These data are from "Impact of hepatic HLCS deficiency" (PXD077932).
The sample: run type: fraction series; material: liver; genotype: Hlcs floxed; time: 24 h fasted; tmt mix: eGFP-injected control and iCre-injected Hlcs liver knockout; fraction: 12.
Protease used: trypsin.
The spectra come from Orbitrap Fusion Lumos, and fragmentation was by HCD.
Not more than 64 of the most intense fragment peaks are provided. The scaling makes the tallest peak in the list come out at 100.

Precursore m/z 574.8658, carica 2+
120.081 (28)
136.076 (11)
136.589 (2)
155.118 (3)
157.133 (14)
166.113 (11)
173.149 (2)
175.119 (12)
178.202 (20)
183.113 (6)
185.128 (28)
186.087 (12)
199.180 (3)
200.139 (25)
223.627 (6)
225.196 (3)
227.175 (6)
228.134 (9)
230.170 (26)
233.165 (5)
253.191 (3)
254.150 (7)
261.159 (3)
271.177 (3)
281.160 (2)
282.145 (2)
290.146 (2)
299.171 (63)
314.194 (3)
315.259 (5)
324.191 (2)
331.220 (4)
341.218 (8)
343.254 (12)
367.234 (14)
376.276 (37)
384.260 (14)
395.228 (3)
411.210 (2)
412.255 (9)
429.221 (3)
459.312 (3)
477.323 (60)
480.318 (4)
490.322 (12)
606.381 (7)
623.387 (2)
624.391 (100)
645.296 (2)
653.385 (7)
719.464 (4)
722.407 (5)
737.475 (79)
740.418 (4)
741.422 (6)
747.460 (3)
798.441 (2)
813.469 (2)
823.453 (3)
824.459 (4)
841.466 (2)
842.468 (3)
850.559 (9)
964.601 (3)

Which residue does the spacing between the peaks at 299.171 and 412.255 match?
The difference is 113.084, which corresponds to leucine or isoleucine (L/I), residue mass 113.084.

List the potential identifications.
LANILFTK[TMT6plex]
Confidence: confident
Runners-up: -

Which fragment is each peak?
376.276  y1
477.323  y2
624.391  y3
737.475  y4
850.559  y5
964.601  y6
185.128  b2
299.171  b3
412.255  b4
459.312  y2-H2O
606.381  y3-H2O
719.464  y4-H2O
281.160  b3-H2O
282.145  b3-NH3
395.228  b4-NH3
157.133  a2
271.177  a3
384.260  a4
186.087  int AN
199.180  int IL-CO
200.139  int NI-CO
227.175  int IL
228.134  int NI
233.165  int LF-CO
261.159  int LF
341.218  int NIL
120.081  imm F
230.170  tag ion

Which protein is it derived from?
Retinol dehydrogenase 11 (Rdh11, Q9QYF1), residues 204 to 211 (other genes whose proteins hold it: 1).

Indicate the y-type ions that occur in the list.
y1, y2, y3, y4, y5 and y6.

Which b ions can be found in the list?
b2, b3 and b4.

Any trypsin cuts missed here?
Missed cleavages: none.